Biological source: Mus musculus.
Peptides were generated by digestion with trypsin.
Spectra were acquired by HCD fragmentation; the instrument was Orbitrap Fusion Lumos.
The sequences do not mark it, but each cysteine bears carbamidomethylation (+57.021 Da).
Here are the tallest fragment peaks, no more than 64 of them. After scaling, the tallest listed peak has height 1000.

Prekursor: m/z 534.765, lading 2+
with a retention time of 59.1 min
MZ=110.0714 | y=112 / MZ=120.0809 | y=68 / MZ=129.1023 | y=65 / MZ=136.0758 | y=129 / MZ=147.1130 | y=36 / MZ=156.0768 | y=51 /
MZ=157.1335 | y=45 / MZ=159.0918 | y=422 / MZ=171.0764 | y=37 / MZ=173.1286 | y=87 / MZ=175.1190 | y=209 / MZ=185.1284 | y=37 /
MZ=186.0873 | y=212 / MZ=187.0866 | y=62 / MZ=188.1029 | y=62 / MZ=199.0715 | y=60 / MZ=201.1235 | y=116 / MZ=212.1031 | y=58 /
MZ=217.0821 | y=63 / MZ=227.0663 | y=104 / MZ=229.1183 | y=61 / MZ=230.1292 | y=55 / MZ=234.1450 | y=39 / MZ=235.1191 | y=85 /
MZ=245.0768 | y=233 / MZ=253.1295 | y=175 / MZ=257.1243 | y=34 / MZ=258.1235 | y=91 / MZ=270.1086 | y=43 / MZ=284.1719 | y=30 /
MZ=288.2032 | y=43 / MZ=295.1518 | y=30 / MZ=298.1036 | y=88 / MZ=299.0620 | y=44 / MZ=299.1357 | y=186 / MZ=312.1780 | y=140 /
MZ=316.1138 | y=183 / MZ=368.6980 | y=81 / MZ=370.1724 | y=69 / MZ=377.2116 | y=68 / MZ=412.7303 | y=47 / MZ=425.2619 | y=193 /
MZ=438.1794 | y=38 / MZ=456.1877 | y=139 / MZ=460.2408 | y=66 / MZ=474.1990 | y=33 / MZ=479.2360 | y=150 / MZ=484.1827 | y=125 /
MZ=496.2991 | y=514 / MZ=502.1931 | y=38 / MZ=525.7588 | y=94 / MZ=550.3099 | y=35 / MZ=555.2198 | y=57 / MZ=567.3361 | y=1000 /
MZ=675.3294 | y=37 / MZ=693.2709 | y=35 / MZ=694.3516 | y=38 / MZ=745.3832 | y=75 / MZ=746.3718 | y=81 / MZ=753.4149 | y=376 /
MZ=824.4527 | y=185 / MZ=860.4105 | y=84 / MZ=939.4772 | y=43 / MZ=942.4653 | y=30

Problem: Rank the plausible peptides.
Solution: EDAWAALHR (0.99)

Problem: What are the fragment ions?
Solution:
567.34 → y5
496.30 → y4
159.09 → imm(W)
753.41 → y6
245.08 → b2
175.12 → y1
425.26 → y3
824.45 → y7
316.11 → b3
312.18 → y2
484.18 → b4-18
110.07 → imm(H)
227.07 → b2-18
525.76 → prec-18^2+
258.12 → internal AW
298.10 → b3-18
368.70 → y6-17^2+
377.21 → y6^2+
217.08 → a2
555.22 → b5-18
230.13 → internal AW-28
412.73 → y7^2+
157.13 → internal AL-28
939.48 → y8
502.19 → b4
185.13 → internal AL
550.31 → y5-17
474.20 → a4
284.17 → y5^2+
295.15 → y2-17